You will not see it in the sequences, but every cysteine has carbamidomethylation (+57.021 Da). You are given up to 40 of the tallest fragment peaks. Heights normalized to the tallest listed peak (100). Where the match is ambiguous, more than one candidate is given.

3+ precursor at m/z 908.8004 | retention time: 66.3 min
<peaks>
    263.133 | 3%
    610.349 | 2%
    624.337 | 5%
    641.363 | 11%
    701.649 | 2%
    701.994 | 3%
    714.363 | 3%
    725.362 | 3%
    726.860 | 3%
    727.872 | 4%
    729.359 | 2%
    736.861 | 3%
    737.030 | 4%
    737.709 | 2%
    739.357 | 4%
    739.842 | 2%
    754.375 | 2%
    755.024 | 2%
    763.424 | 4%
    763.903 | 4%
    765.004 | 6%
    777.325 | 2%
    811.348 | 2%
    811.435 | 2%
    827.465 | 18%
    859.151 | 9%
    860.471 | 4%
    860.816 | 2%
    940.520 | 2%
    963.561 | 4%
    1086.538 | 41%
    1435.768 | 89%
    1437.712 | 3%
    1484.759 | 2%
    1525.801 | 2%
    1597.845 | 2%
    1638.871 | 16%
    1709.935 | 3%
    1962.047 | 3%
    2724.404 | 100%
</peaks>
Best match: KLSQDEIGLNLNEAIPVISSDKPED
Confidence: possible, 60%
Not ruled out: another sequence or form - possible, 40%
Observed mass: 2723.379 Da
Peak identities: 777.325: y7, 1086.538: y10, 727.872: b13(2+), 1525.801: b14, 1638.871: b15, 1437.712: b13-17, 811.435: b15-17(2+), 2724.404: precursor

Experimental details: In terms of species, the sample is from Cuniculiplasma divulgatum. The study asks how the acidophilic archaeon Cuniculiplasma divulgatum responds to a short cold shock. Triplicate exponential cultures grown at 37 °C were split; one half was placed at 0 °C for 3 h while the other half stayed at 37 °C, and intracellular proteomes were compared by label-free quantification. Sample conditions: strain: S5 (JCM 30642T); material: cells; medium: modified DSMZ medium 88. Enzyme used for proteolysis: trypsin.